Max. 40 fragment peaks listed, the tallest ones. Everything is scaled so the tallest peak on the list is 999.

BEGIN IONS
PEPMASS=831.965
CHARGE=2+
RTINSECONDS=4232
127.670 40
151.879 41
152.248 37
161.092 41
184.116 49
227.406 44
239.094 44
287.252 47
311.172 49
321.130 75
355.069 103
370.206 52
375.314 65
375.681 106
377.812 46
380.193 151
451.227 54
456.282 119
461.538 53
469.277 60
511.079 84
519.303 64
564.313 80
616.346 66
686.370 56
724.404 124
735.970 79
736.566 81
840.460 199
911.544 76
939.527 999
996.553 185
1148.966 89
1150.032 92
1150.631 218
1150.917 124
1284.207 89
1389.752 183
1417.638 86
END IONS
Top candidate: (ac)-AATELRGVVGPGPAAIAA
ID confidence: 0.90
Modified residues: acetylation on the N-terminus
Theoretical neutral mass: 1661.9101 Da
Intensity explained: 48%
Bonds covered: 6 of 17
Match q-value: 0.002
Measured neutral mass: 1661.915 Da
Order not fixed by the main ion series: A1-V8, P11-G12, P13-A15
Fragment assignments: 161.092 -> y2 | 311.172 -> int. VGPG | 686.370 -> b15-H2O 2+ | 724.404 -> y9 | 840.460 -> b8 | 939.527 -> b9 | 996.553 -> b10 | 1150.631 -> b12 | 1389.752 -> b15

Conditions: The sample originates from Homo sapiens. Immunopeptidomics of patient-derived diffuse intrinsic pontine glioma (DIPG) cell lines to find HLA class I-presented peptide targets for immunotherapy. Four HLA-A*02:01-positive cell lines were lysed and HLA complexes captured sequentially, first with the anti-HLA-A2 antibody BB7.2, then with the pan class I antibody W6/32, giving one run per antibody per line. Experimental condition: strain: SU-DIPG35; material: cultured cells; health: diffuse intrinsic pontine glioma; medium: tumor stem medium; extract: HLA-A2 peptide pull-down (BB7.2); method: Q Exactive Plus, nanoLC-MS/MS DDA. No protease digestion was performed before the peptides were measured.